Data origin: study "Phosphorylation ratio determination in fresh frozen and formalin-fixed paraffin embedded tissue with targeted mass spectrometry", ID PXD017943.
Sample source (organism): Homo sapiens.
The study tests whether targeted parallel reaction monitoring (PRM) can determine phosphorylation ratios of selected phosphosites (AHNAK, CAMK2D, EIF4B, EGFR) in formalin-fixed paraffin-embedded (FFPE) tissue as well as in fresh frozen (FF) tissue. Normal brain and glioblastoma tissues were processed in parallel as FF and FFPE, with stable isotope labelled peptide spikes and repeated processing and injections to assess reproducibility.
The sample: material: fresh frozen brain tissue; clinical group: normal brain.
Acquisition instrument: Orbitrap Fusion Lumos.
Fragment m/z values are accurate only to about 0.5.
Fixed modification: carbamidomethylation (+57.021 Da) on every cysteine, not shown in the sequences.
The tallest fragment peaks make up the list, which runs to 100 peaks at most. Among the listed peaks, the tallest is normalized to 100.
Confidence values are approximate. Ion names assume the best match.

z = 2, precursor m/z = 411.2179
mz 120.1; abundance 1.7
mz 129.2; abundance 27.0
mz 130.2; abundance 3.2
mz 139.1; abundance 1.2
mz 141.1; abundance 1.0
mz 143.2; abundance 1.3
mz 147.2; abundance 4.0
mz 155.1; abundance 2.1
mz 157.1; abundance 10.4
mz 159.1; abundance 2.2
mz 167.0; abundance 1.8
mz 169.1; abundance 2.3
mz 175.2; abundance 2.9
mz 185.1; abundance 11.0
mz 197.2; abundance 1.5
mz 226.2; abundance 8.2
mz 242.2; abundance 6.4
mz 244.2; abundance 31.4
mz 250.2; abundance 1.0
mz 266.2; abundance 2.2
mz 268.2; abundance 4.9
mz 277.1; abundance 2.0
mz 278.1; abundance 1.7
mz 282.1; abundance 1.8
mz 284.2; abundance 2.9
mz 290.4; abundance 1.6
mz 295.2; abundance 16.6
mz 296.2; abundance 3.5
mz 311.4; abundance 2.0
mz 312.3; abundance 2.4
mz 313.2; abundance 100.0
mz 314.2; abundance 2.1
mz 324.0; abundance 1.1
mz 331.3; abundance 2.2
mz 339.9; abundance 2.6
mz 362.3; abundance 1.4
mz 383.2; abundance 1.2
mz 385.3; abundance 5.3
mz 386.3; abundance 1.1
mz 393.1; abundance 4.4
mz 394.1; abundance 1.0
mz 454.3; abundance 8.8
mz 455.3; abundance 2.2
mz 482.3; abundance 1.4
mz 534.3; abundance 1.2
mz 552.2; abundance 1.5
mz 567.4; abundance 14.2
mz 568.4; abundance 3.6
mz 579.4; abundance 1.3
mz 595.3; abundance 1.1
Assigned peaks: 175.2 y_1; 385.3 y_3; 157.1 b_2; 454.3 y_4-H3PO4; 567.4 y_5-H3PO4; 284.2 y_5-H3PO4++; 129.2 a_2; 242.2 a_3; 386.3 y_3 isotope; 455.3 y_4-H3PO4 isotope; 568.4 y_5-H3PO4 isotope
Interpretation: GVIS[+79.9663]IPR
Match probability: 0.60
Also possible: VGIS[+79.9663]PLR 0.05
The evidence is split between these peptides.
Measured neutral mass: 820.421 Da